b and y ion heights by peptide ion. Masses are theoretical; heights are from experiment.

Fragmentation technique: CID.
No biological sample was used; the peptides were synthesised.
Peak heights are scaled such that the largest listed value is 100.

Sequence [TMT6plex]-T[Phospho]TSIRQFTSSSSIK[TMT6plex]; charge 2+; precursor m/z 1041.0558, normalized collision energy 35
[
1. 376.276 : 72 = y_1
2. 411.184 : 12 = b_1
3. 489.360 : 15 = y_2
4. 512.232 : 5 = b_2
5. 572.292 : 2 = b_7++
6. 576.392 : 17 = y_3
7. 607.335 : 5 = y_9++
8. 622.816 : 4 = b_8++
9. 663.424 : 16 = y_4
10. 666.332 : 3 = b_9++
11. 685.385 : 5 = y_10++
12. 709.848 : 5 = b_10++
13. 712.348 : 8 = b_4
14. 741.927 : 9 = y_11++
15. 750.456 : 19 = y_5
16. 753.364 : 3 = b_11++
17. 785.444 : 28 = y_12++
18. 796.880 : 12 = b_12++
19. 835.967 : 100 = y_13++
20. 837.488 : 44 = y_6
21. 853.422 : 98 = b_13++
22. 868.449 : 34 = b_5
23. 938.536 : 37 = y_7
24. 996.508 : 35 = b_6
25. 1085.604 : 18 = y_8
26. 1143.576 : 13 = b_7
27. 1213.663 : 25 = y_9
28. 1244.624 : 4 = b_8
29. 1331.656 : 4 = b_9
30. 1369.764 : 28 = y_10
31. 1418.688 : 4 = b_10
32. 1482.848 : 11 = y_11
33. 1569.880 : 18 = y_12
34. 1592.752 : 3 = b_12
35. 1670.927 : 34 = y_13
36. 1705.836 : 11 = b_13
]

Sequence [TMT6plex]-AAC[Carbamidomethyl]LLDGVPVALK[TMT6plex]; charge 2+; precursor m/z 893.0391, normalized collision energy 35
[
1. 301.207 : 4 = b_1
2. 372.244 : 6 = b_2
3. 376.276 : 16 = y_1
4. 489.360 : 13 = y_2
5. 532.275 : 14 = b_3
6. 560.397 : 17 = y_3
7. 645.359 : 18 = b_4
8. 659.465 : 2 = y_4
9. 756.518 : 100 = y_5
10. 758.443 : 21 = b_5
11. 855.586 : 5 = y_6
12. 873.470 : 76 = b_6
13. 912.608 : 58 = y_7
14. 930.492 : 28 = b_7
15. 1027.635 : 18 = y_8
16. 1029.560 : 67 = b_8
17. 1126.613 : 1 = b_9
18. 1140.719 : 11 = y_9
19. 1225.681 : 6 = b_10
20. 1253.803 : 5 = y_10
21. 1296.718 : 4 = b_11
22. 1409.802 : 4 = b_12
23. 1413.834 : 4 = y_11
24. 1484.871 : 4 = y_12
]

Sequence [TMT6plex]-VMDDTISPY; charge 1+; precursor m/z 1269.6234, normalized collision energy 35
[
1. 460.279 : 3 = b_2
2. 575.306 : 21 = b_3
3. 690.333 : 39 = b_4
4. 791.381 : 32 = b_5
5. 904.465 : 62 = b_6
6. 941.392 : 1 = y_8
7. 991.497 : 100 = b_7
8. 1088.550 : 23 = b_8
]

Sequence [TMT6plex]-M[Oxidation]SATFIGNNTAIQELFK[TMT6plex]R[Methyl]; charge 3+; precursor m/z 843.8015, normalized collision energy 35
[
1. 273.700 : 2 = y_2++
2. 347.234 : 1 = y_3++
3. 377.206 : 7 = b_1
4. 403.776 : 27 = y_4++
5. 464.238 : 4 = b_2
6. 468.297 : 3 = y_5++
7. 532.327 : 4 = y_6++
8. 535.275 : 10 = b_3
9. 546.393 : 9 = y_2
10. 588.869 : 13 = y_7++
11. 624.387 : 16 = y_8++
12. 636.322 : 22 = b_4
13. 674.911 : 15 = y_9++
14. 693.461 : 14 = y_3
15. 731.933 : 20 = y_10++
16. 783.391 : 17 = b_5
17. 788.954 : 16 = y_11++
18. 806.545 : 28 = y_4
19. 817.465 : 100 = y_12++
20. 874.007 : 36 = y_13++
21. 896.475 : 25 = b_6
22. 935.588 : 14 = y_5
23. 947.541 : 38 = y_14++
24. 953.496 : 4 = b_7
25. 998.065 : 20 = y_15++
26. 1033.583 : 37 = y_16++
27. 1063.646 : 27 = y_6
28. 1067.539 : 9 = b_8
29. 1077.099 : 70 = y_17++
30. 1171.135 : 38 = b_17++
31. 1176.730 : 14 = y_7
32. 1181.582 : 4 = b_9
33. 1247.767 : 11 = y_8
34. 1282.630 : 3 = b_10
35. 1348.815 : 5 = y_9
36. 1353.667 : 9 = b_11
37. 1466.751 : 5 = b_12
38. 1576.901 : 1 = y_11
39. 1633.922 : 4 = y_12
40. 1723.852 : 2 = b_14
]

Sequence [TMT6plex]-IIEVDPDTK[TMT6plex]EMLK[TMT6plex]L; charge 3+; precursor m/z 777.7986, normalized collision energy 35
[
1. 343.254 : 5 = b_1
2. 456.338 : 5 = b_2
3. 489.360 : 3 = y_2
4. 585.381 : 11 = b_3
5. 602.444 : 2 = y_3
6. 610.396 : 2 = y_6++
7. 660.920 : 78 = y_7++
8. 684.449 : 6 = b_4
9. 718.433 : 2 = y_8++
10. 733.484 : 5 = y_4
11. 735.434 : 4 = b_9++
12. 766.960 : 100 = y_9++
13. 799.476 : 83 = b_5
14. 824.473 : 4 = y_10++
15. 862.527 : 3 = y_5
16. 865.476 : 3 = b_11++
17. 874.007 : 6 = y_11++
18. 922.018 : 2 = b_12++
19. 938.529 : 5 = y_12++
20. 995.071 : 15 = y_13++
21. 1011.556 : 17 = b_7
]

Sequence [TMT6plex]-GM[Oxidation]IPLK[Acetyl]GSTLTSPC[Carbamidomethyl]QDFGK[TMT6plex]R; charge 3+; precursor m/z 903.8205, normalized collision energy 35
[
1. 287.192 : 5 = b_1
2. 295.203 : 2 = y_3++
3. 368.737 : 59 = y_4++
4. 426.250 : 3 = y_5++
5. 434.227 : 10 = b_2
6. 464.280 : 6 = b_6++
7. 490.280 : 4 = y_6++
8. 492.791 : 7 = b_7++
9. 532.377 : 2 = y_2
10. 536.307 : 4 = b_8++
11. 547.311 : 18 = b_3
12. 586.831 : 3 = b_9++
13. 589.398 : 5 = y_3
14. 618.821 : 30 = y_8++
15. 643.373 : 6 = b_10++
16. 644.364 : 4 = b_4
17. 662.337 : 21 = y_9++
18. 693.897 : 9 = b_11++
19. 712.861 : 14 = y_10++
20. 736.467 : 14 = y_4
21. 737.413 : 6 = b_12++
22. 757.448 : 14 = b_5
23. 769.403 : 12 = y_11++
24. 785.939 : 1 = b_13++
25. 819.927 : 9 = y_12++
26. 851.494 : 8 = y_5
27. 863.443 : 24 = y_13++
28. 865.955 : 4 = b_14++
29. 891.954 : 23 = y_14++
30. 927.553 : 13 = b_6
31. 929.984 : 2 = b_15++
32. 977.007 : 22 = y_15++
33. 979.552 : 3 = y_6
34. 984.575 : 6 = b_7
35. 987.497 : 1 = b_16++
36. 1033.549 : 7 = y_16++
37. 1061.031 : 3 = b_17++
38. 1071.607 : 4 = b_8
39. 1082.075 : 100 = y_17++
40. 1089.542 : 2 = b_18++
41. 1138.617 : 14 = y_18++
42. 1139.583 : 7 = y_7
43. 1172.655 : 4 = b_9
44. 1212.135 : 4 = y_19++
45. 1236.636 : 56 = y_8
46. 1268.171 : 15 = b_19++
47. 1285.739 : 5 = b_10
48. 1323.668 : 19 = y_9
49. 1386.786 : 4 = b_11
50. 1424.715 : 15 = y_10
51. 1473.818 : 4 = b_12
52. 1537.799 : 3 = y_11
53. 1782.901 : 2 = y_14
54. 1973.987 : 5 = b_16
]

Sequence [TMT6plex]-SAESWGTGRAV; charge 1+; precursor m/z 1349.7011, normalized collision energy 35
[
1. 388.239 : 2 = b_2
2. 503.294 : 1 = y_5
3. 517.282 : 13 = b_3
4. 560.315 : 4 = y_6
5. 604.314 : 10 = b_4
6. 746.394 : 8 = y_7
7. 790.393 : 14 = b_5
8. 833.426 : 100 = y_8
9. 847.415 : 8 = b_6
10. 948.462 : 12 = b_7
11. 962.469 : 4 = y_9
12. 1005.484 : 7 = b_8
13. 1033.506 : 5 = y_10
14. 1161.585 : 44 = b_9
15. 1232.622 : 18 = b_10
]

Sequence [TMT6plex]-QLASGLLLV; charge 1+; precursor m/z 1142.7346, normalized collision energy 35
[
1. 358.229 : 5 = b_1
2. 471.313 : 9 = b_2
3. 542.350 : 15 = b_3
4. 601.392 : 1 = y_6
5. 629.382 : 11 = b_4
6. 686.403 : 23 = b_5
7. 799.488 : 68 = b_6
8. 912.572 : 100 = b_7
9. 1025.656 : 94 = b_8
]

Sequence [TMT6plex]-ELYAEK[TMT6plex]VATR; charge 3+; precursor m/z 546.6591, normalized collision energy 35
[
1. 175.119 : 24 = y_1
2. 276.167 : 4 = y_2
3. 347.204 : 4 = y_3
4. 359.213 : 32 = b_1
5. 402.269 : 55 = y_5++
6. 446.272 : 8 = y_4
7. 472.297 : 25 = b_2
8. 502.309 : 15 = y_7++
9. 583.840 : 23 = y_8++
10. 596.853 : 90 = b_6++
11. 635.360 : 18 = b_3
12. 640.382 : 66 = y_9++
13. 646.387 : 55 = b_7++
14. 681.905 : 100 = b_8++
15. 706.397 : 21 = b_4
16. 732.429 : 99 = b_9++
17. 803.530 : 4 = y_5
18. 835.440 : 23 = b_5
19. 932.573 : 1 = y_6
20. 1003.610 : 1 = y_7
]